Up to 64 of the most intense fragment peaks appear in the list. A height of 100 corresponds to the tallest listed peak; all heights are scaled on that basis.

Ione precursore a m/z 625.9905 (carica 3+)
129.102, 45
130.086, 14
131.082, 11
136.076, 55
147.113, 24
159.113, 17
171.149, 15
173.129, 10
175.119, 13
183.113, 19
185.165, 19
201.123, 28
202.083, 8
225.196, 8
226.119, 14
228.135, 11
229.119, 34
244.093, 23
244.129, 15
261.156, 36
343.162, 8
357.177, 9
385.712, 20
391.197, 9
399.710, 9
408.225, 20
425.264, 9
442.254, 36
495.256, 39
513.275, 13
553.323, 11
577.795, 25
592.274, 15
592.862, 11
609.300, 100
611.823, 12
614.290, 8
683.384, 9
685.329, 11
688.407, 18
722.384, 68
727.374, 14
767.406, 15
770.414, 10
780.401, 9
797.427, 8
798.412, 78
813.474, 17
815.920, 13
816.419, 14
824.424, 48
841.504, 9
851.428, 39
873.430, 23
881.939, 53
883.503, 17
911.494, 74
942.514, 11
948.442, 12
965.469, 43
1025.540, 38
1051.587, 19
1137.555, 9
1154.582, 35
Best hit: LDNLRDALNELNSFNK (confidence 99%)
Mods: none
Monoisotopic mass: 1874.9486 Da
Mass error: +0.5 ppm
Backbone bonds with an ion: 13 of 15
Observed mass: 1874.950 Da
Residues the ladder does not order: L4-D6
Marked peaks: 129.102 y1-H2O+, 130.086 y1-NH3+, 131.082 y2++, 147.113 y1+, 201.123 a2+, 202.083 int NS, 228.135 int NL, 229.119 b2+, 244.093 int NE, 244.129 y2-NH3+, 261.156 y2+, 343.162 b3+, 357.177 int LNE, 391.197 y3-NH3+, 399.710 b7++, 408.225 y3+, 495.256 y4+, 513.275 b9++, 577.795 b10++, 592.274 y5-NH3+, 609.300 y5+, 722.384 y6+, 727.374 b6+, 767.406 y13++, 770.414 a7+, 780.401 b7-H2O+, 798.412 b7+, 815.920 y14-NH3++, 816.419 y14-NH3++ isotope, 824.424 y14++, 851.428 y7+, 873.430 y15-NH3++, 881.939 y15++, 883.503 a8+, 911.494 b8+, 948.442 y8-NH3+, 965.469 y8+, 1025.540 b9+, 1137.555 b10-NH3+, 1154.582 b10+

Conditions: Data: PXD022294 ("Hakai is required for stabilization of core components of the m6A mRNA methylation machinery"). The origin of the sample is Drosophila melanogaster. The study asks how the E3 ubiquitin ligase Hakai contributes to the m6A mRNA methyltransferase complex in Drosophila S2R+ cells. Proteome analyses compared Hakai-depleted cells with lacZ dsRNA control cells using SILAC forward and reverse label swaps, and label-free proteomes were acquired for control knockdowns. Recorded for this sample: strain: S2R+; material: cells; genotype: control knockdown (lacZ dsRNA). Protease for the digest: trypsin. Mass spectrometer: Q Exactive Plus. Fragmentation method: HCD.